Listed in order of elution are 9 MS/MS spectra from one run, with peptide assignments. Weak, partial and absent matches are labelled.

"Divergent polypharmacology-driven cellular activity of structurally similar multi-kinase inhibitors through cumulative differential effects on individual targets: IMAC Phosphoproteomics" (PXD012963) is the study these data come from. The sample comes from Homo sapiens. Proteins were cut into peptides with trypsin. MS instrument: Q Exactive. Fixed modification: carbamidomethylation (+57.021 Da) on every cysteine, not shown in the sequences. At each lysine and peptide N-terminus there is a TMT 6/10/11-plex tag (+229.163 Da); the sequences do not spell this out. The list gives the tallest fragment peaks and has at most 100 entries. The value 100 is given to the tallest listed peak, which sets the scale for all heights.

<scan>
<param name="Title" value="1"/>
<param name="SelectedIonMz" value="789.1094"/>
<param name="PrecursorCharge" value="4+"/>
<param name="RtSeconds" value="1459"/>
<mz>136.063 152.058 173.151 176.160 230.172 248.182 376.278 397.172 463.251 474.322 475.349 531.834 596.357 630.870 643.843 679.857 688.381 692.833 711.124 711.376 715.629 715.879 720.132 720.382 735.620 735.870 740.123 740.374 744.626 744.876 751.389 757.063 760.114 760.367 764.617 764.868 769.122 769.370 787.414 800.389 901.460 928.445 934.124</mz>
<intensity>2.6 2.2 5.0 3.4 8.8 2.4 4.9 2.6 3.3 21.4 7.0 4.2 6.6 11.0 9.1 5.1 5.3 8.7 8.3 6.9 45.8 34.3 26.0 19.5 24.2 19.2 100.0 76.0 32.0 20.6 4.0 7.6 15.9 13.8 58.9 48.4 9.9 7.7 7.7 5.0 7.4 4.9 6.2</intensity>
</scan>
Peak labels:
764.617  precursor-H3PO4^4+
764.868  precursor-H3PO4^4+ iso1
474.322  y4^2+
630.870  y7-H3PO4^2+
643.843  b8-H3PO4^2+
230.172  cleaved tag
692.833  b8^2+
475.349  y2
596.357  y6^2+
688.381  y8-H3PO4^2+
679.857  y7^2+
376.278  y1
531.834  y5^2+
463.251  b4^2+
397.172  b1
Rank 1: S[+79.9663]GKNSQEDS[+79.9663]EDS[+79.9663]EDKDVK (confidence 0.85) / SGKNS[+79.9663]QEDS[+79.9663]EDS[+79.9663]EDKDVK (confidence 0.10)
Explained intensity: 28%; Species: Homo sapiens; Residues the ladder does not order: G2-N4, S5-D8, S9-D11, K15-D16

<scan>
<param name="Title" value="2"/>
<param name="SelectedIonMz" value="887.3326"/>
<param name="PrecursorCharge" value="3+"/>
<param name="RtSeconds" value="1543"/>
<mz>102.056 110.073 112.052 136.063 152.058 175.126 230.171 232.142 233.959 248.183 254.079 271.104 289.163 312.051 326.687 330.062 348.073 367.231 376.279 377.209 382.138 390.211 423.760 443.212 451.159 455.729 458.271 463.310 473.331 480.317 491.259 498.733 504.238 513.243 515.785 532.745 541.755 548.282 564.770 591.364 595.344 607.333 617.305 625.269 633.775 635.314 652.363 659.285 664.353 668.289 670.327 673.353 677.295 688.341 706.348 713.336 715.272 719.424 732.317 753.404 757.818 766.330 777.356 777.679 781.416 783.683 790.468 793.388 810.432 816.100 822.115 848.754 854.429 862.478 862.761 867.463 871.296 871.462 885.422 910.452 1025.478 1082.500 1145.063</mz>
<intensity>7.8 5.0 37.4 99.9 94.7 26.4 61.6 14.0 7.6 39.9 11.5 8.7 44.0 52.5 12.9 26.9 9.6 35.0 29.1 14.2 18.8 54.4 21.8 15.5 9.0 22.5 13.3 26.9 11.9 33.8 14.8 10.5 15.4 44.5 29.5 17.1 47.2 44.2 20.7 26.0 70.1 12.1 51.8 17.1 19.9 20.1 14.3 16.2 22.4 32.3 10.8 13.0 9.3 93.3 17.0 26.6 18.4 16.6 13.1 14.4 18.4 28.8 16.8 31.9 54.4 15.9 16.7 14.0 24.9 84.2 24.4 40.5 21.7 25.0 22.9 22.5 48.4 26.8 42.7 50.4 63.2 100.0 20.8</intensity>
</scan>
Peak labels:
1082.500  b8
688.341  y8-H3PO4
595.344  b3
1025.478  b7
230.171  cleaved tag
390.211  y4
781.416  b5
617.305  y7-H3PO4
910.452  b6
541.755  b8^2+
513.243  b7^2+
548.282  y6
289.163  y3
367.231  b1
480.317  b2
455.729  b6^2+
532.745  b8-H2O^2+
504.238  b7-H2O^2+
491.259  y5
652.363  b4
232.142  y2
326.687  b4^2+
677.295  b11-H3PO4^2+
102.056  immonium E
110.073  immonium H
Rank 1: HLDGEEDGSS[+79.9663]DQS[+79.9663]QAS[+79.9663]GTTGGR (confidence 0.65) / HLDGEEDGS[+79.9663]SDQS[+79.9663]QAS[+79.9663]GTTGGR (confidence 0.25)
Species: Homo sapiens

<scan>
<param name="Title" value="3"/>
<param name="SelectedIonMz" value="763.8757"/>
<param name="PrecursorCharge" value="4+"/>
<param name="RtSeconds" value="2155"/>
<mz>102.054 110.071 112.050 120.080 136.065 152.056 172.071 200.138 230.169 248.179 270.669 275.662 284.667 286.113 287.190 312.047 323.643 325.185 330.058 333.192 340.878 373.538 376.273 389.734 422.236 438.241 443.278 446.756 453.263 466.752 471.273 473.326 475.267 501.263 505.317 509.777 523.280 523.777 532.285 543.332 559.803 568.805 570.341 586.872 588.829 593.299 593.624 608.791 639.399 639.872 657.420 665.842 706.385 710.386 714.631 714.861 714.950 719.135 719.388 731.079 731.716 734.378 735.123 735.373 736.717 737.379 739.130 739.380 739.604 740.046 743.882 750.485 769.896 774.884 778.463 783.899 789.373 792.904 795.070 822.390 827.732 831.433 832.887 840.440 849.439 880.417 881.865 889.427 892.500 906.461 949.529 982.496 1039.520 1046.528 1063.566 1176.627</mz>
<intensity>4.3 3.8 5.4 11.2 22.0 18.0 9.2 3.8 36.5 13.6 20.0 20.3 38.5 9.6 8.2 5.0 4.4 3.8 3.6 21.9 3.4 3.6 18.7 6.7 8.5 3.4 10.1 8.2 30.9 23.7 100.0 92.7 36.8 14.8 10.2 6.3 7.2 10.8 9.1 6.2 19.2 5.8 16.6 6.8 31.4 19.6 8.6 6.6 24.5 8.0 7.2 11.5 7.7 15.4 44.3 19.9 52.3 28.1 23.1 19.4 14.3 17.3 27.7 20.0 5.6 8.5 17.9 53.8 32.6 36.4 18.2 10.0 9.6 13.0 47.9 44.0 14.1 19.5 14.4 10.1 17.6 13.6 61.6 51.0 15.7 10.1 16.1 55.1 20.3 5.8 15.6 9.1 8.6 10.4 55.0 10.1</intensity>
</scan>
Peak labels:
471.273  b3
473.326  y2
832.887  y12-H3PO4^2+
889.427  y13-H3PO4^2+
1063.566  b9
739.380  precursor-H3PO4^4+ iso1
778.463  b6
230.169  cleaved tag
453.263  b3-H2O
639.399  y4-H3PO4
892.500  b7
593.299  internal-PPLNGN
559.803  y7-H3PO4^2+
376.273  y1
739.130  precursor-H3PO4^4+
881.865  y12^2+
949.529  b8
789.373  y11-H3PO4^2+
665.842  y9-H3PO4^2+
1046.528  b9-NH3
443.278  a3
286.113  internal-NGN
422.236  internal-PPLN
737.379  y4
287.190  b1
608.791  y7^2+
325.185  internal-PLN
Rank 1: GPSPPLNGNILSCSPDRRS[+79.9663]PS[+79.9663]PK at M+1 (confidence 0.99)
Explained intensity: 42%; Species: Homo sapiens; Residues the ladder does not order: P2-S3, P4-L6, S12-D16, R17-S19, P20-S21

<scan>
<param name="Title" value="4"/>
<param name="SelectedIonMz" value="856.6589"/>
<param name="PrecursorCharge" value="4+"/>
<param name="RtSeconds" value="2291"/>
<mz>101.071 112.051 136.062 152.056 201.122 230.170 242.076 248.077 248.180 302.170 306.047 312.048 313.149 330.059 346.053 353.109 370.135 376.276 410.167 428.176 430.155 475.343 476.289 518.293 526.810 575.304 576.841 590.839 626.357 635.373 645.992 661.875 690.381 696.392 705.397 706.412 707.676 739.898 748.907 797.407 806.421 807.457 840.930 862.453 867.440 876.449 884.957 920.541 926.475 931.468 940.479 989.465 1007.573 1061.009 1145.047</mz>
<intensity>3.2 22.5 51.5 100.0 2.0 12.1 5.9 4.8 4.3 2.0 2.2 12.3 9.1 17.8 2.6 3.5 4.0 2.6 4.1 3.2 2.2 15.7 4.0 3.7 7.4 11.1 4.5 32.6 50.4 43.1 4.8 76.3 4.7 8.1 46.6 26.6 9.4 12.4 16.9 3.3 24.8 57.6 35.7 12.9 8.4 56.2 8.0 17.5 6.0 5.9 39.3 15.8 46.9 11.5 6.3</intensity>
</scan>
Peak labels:
661.875  b9^2+
807.457  y5
876.449  b14-H3PO4^2+
626.357  b8^2+
1007.573  y7
705.397  b10^2+
635.373  y3
940.479  b15-H3PO4^2+
840.930  b13-H3PO4^2+
590.839  b7^2+
706.412  y4
806.421  b12^2+
920.541  y6
748.907  b11^2+
989.465  b15^2+
475.343  y2
739.898  b11-H2O^2+
230.170  cleaved tag
696.392  b10-H2O^2+
526.810  b6^2+
690.381  internal-TACK
476.289  b5^2+
518.293  b6-NH3^2+
101.071  immonium Q
201.122  internal-SL
302.170  internal-SLT
Rank 1: KGGSYTQAASSDS[+79.9663]AQGS[+79.9663]DVSLTACKV at M+1 (confidence 0.90)
Explained intensity: 66%; Species: Homo sapiens; Residues the ladder does not order: K1-Y5, S13-Q15, G16-V19, K25-V26

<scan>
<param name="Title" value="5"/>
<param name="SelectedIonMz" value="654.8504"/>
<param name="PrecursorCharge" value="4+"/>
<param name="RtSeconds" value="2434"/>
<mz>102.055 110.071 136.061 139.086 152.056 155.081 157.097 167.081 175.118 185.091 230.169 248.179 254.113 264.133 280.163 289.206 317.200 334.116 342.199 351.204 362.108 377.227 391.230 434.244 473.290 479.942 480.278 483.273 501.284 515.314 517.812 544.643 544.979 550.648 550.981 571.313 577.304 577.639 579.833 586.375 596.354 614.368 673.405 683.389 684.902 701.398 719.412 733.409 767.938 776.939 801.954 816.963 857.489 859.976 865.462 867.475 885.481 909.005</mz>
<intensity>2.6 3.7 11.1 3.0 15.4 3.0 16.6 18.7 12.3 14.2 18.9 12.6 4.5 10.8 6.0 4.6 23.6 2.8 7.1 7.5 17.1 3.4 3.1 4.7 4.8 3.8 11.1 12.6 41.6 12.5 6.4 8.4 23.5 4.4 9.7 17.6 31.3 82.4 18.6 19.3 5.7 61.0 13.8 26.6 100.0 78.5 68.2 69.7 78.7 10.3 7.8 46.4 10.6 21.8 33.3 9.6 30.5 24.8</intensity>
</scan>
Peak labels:
684.902  y10^2+
577.639  y13^3+ iso1
767.938  y12-H3PO4^2+
701.398  b5
719.412  y11-H3PO4^2+
614.368  b4
501.284  b3
577.304  y13^3+
885.481  b7
683.389  b5-H2O
317.200  b1
859.976  y14-H3PO4^2+
586.375  a4
230.169  cleaved tag
167.081  internal-PS-H2O
579.833  y8^2+
571.313  y5
362.108  internal-PPS[+79.9663]
157.097  internal-PS-CO
185.091  internal-PS
673.405  a5
483.273  b3-H2O
515.314  y7^2+
175.118  y1
857.489  a7
867.475  b7-H2O
596.354  b4-H2O
473.290  a3
289.206  a1
102.055  immonium E
Rank 1: SPSLSPSPPS[+79.9663]PLEKTPLGER at M+2 (confidence 0.98)
Explained intensity: 71%; Species: Homo sapiens; Residues the ladder does not order: P2-S3, P6-S7, P8-S10, P11-L12, K14-T15, P16-E19

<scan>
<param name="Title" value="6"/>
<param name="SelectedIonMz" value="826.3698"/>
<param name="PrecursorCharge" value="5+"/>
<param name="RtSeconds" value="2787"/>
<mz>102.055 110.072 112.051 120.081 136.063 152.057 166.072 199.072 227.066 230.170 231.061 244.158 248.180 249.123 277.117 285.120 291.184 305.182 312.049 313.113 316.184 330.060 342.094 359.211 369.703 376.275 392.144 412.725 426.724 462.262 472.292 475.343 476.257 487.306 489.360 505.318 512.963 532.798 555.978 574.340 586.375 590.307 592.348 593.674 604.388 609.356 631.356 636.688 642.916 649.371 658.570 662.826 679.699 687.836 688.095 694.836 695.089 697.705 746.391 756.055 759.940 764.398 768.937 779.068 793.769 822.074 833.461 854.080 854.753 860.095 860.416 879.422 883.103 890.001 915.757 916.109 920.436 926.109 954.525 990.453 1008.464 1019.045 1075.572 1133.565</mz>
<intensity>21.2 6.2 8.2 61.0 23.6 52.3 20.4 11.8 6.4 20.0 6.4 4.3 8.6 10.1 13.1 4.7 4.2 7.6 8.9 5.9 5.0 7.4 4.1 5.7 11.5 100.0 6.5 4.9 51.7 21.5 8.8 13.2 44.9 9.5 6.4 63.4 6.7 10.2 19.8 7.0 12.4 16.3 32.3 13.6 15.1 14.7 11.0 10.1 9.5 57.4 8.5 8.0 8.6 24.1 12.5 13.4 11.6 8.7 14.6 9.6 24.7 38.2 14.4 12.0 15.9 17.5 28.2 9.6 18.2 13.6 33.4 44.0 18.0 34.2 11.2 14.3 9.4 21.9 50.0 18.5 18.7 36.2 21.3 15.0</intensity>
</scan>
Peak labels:
376.275  y1
505.318  y2
120.081  immonium F
649.371  y4
426.724  b5^2+
954.525  b12^2+
476.257  b6^2+
879.422  y6
764.398  y5
1019.045  b13^2+
890.001  b11^2+
592.348  y3
833.461  b10^2+
759.940  b9-H2O^2+
102.055  immonium E
230.170  cleaved tag
555.978  b10^3+
1008.464  y7
990.453  y7-H2O
590.307  b8^2+
609.356  b3
746.391  y5-H2O
768.937  b9^2+
593.674  b11^3+
277.117  internal-EF
586.375  internal-LDK
369.703  b4^2+
631.356  y4-H2O
532.798  b7^2+
249.123  internal-EF-CO
636.688  b12^3+
756.055  b15^3+
487.306  y2-H2O
472.292  b2
679.699  b13^3+
305.182  b3^2+
574.340  y3-H2O
512.963  b9^3+
392.144  internal-FED
231.061  internal-DD
110.072  immonium H
359.211  b1
316.184  y4-H2O^2+
244.158  y2-H2O^2+
Rank 1: ELHENVLDKELEENDS[+79.9663]ENS[+79.9663]EFEDDGSEK at M+1 (confidence 0.80) / ELHENVLDKELEENDS[+79.9663]EN[+0.9840]S[+79.9663]EFEDDGSEK (confidence 0.15) / ELHENVLDKELEEN[+0.9840]DS[+79.9663]ENS[+79.9663]EFEDDGSEK (confidence 0.05)
Species: Homo sapiens

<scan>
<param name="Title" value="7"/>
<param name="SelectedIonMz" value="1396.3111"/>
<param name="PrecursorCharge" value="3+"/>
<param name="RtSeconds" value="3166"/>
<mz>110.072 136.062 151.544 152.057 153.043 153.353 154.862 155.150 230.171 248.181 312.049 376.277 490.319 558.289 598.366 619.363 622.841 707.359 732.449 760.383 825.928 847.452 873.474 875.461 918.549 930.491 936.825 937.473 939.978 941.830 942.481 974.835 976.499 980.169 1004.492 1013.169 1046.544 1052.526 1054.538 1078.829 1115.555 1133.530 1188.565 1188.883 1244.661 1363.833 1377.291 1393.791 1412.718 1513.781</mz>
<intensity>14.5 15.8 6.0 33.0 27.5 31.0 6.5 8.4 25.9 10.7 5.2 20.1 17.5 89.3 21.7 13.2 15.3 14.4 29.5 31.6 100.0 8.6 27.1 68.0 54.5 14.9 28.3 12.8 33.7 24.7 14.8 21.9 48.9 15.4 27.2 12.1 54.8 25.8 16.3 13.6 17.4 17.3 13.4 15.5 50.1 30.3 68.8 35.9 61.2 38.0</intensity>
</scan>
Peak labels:
825.928  b14^2+
875.461  b15^2+
1513.781  b13
939.978  b16^2+
760.383  b5
1004.492  b17^2+
873.474  b6
230.171  cleaved tag
1115.555  b9
1133.530  b19^2+
930.491  b7
110.072  immonium H
Rank 1: MENGVLGNALEGVHVEEEEGEKTEDESLVENNDN (confidence 0.90)
Explained intensity: 30%; Species: Homo sapiens; Termini: one end was not made by the enzyme; Residues the ladder does not order: M1-V5, N8-A9, L10-V13, G20-N34

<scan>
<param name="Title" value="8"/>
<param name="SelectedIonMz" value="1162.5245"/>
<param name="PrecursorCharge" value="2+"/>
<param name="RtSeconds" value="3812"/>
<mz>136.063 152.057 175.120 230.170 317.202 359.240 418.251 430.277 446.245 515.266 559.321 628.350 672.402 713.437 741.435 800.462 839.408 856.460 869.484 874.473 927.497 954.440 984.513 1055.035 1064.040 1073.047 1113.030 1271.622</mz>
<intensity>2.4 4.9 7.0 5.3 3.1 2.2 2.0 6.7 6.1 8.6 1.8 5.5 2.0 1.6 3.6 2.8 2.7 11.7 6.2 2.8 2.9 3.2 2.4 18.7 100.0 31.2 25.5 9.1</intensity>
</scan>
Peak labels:
1113.030  precursor-H3PO4^2+
856.460  b6-H3PO4
1271.622  y12-H3PO4
515.266  b3-H3PO4
175.120  y1
430.277  y4
869.484  y8-H3PO4
446.245  b2
628.350  b4-H3PO4
230.170  cleaved tag
741.435  b5-H3PO4
954.440  b6
317.202  b1
927.497  b7-H3PO4
800.462  y7
839.408  b5
984.513  y9-H3PO4
359.240  y3
418.251  a2
672.402  y6
559.321  y5
Rank 1: SES[+79.9663]LIDASEDS[+79.9663]QLEAAIR at M+1 (confidence 0.98)
Explained intensity: 43%; Species: Homo sapiens; Residues the ladder does not order: S3-I5, A7-S11, A16-I17

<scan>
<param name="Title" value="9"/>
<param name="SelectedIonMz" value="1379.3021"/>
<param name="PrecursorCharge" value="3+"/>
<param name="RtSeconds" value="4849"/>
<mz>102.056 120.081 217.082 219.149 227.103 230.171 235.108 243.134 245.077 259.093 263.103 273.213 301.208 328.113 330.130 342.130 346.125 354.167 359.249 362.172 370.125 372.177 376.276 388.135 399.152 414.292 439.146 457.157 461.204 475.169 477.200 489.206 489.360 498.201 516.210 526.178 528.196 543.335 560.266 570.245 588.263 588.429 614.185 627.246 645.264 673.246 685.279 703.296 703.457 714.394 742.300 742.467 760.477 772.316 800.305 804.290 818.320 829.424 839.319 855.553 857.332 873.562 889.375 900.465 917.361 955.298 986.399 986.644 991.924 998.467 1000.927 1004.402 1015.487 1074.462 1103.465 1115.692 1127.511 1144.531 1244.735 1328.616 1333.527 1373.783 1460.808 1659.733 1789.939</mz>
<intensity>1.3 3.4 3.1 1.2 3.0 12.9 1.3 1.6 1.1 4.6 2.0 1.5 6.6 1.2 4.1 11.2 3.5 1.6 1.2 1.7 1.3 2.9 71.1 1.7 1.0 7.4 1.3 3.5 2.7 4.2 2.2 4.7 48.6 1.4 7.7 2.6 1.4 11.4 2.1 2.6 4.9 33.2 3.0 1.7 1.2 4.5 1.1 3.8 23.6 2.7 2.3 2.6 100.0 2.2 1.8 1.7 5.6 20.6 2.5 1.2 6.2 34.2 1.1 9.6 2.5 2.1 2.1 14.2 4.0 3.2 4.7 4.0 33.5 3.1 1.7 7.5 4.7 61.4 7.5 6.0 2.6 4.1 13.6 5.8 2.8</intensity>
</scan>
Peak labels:
760.477  y5
376.276  y1
1144.531  b9
489.360  y2
873.562  y6
1015.487  b8
588.429  y3
703.457  y4
829.424  b6
986.644  y7
1460.808  y11
230.171  cleaved tag
543.335  b3
342.130  internal-DEP
900.465  b7
1115.692  y8
1244.735  y9
414.292  b2
301.208  b1
1328.616  b11
1659.733  b14-H3PO4
588.263  internal-PEDFV
1127.511  b9-NH3
259.093  internal-EE
475.169  internal-SEEE
1373.783  y10
330.130  internal-VDD
703.296  internal-PEDFVD
346.125  internal-SEE
457.157  internal-DPED
120.081  immonium F
998.467  b8-NH3
217.082  internal-SE
227.103  internal-EP
614.185  internal-PSFS[+79.9663]D
372.177  internal-EEL
1789.939  y14
461.204  internal-EPSF
714.394  b5
742.467  y5-H2O
477.200  internal-DFVD
263.103  internal-DF
388.135  internal-EEE
362.172  internal-DFV
354.167  internal-EEL-H2O
243.134  internal-LE
273.213  a1
370.125  internal-EEE-H2O
235.108  internal-SF
102.056  immonium E
855.553  y6-H2O
359.249  y1-NH3
328.113  internal-SEE-H2O
245.077  internal-DE
Rank 1: ALENGDADEPSFS[+79.9663]DPEDFVDDVSEEELLGDVLK at M+2 (confidence 0.95) / ALENGDADEPS[+79.9663]FSDPEDFVDDVSEEELLGDVLK at M+2 (confidence 0.05)
Explained intensity: 88%; Species: Homo sapiens; Residues the ladder does not order: N4-G5, P10-S11, F12-V19, D20-V22